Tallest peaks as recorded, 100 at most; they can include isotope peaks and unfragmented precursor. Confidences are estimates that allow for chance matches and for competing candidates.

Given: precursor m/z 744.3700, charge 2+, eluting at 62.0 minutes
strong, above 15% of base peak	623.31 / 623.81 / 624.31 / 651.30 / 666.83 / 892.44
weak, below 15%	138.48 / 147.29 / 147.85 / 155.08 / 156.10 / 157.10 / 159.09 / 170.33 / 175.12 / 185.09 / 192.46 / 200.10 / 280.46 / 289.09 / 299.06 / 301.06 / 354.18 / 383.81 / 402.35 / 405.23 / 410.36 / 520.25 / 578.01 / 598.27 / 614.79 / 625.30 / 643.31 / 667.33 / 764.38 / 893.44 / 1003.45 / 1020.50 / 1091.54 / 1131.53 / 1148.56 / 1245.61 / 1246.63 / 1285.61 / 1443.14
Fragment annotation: 175.12 is y1 +R | 405.23 is y3 +MV | 520.25 is y4 +D | 651.30 is y5 +M | 764.38 is y6 +L | 892.44 is y7 +Q | 1020.50 is y8 +Q | 1091.54 is y9 +A | 1148.56 is y10 +G | 1245.61 is y11 +P | 623.31 is y11^2+ | 666.83 is y12^2+ +S | 156.10 is b1 +(ac)-L | 1131.53 is y10-17 | 614.79 is y11-17^2+ | 155.08 is internal-PG | 157.10 is internal-SP-28 | 185.09 is internal-SP | 354.18 is internal-PGAQ | 623.81 is y11^2+ M+1 | 624.31 is y11^2+ M+2 | 667.33 is y12^2+ M+1 | 893.44 is y7 M+1 | 1246.63 is y11 M+1
Call: (ac)-LSPGAQQLMDMVR
Match probability: 99%
Alternative assignments: none in contention
Modified residues: acetylation on the N-terminus
Molecular formula: C62H106N18O20S2
Theoretical neutral mass: 1486.7272 Da
Explained intensity: 81%
Cleavages seen: 11 of 12
Protein match: ATPase PAAT (PAAT, Q9H8K7)
Position in protein: 200-212
Neutral mass: 1486.725 Da
Order not fixed by the main ion series: M11-V12

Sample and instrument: In terms of species, the sample is from Homo sapiens. Digest: trypsin. Which fragmentation method? HCD.